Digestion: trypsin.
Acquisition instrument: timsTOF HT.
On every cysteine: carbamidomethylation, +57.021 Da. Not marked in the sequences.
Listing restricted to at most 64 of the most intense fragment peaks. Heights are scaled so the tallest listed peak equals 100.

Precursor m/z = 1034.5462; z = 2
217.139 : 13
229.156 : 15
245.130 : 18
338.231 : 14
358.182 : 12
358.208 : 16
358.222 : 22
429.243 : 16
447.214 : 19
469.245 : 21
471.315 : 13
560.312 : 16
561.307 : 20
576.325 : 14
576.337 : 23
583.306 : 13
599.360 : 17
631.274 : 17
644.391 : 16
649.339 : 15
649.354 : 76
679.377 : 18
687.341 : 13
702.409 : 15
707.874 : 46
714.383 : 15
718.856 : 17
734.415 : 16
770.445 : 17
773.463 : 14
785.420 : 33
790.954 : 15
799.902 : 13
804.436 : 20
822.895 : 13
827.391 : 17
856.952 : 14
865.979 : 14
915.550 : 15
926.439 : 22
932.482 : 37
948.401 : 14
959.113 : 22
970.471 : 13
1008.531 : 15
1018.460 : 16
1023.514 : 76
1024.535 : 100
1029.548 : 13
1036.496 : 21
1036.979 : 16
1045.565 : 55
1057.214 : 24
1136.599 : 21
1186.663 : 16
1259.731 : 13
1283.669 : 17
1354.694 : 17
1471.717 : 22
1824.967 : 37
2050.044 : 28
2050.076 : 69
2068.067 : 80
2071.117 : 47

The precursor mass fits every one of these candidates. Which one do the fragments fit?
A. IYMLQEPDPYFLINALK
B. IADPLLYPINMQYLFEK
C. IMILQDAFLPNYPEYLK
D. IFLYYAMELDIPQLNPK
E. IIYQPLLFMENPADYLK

C. b and y ions matched: 1 for A, 0 for B, 12 for C, 3 for D and 0 for E.

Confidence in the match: very high, 99%
Annotation: 217.139 a2; 245.130 b2; 358.222 b3; 599.360 b5; 649.354 y5; 714.383 b6; 785.420 b7; 932.482 b8; 1023.514 y8; 1045.565 b9; 1136.599 y9; 1283.669 y10; 1354.694 y11; 2068.067 p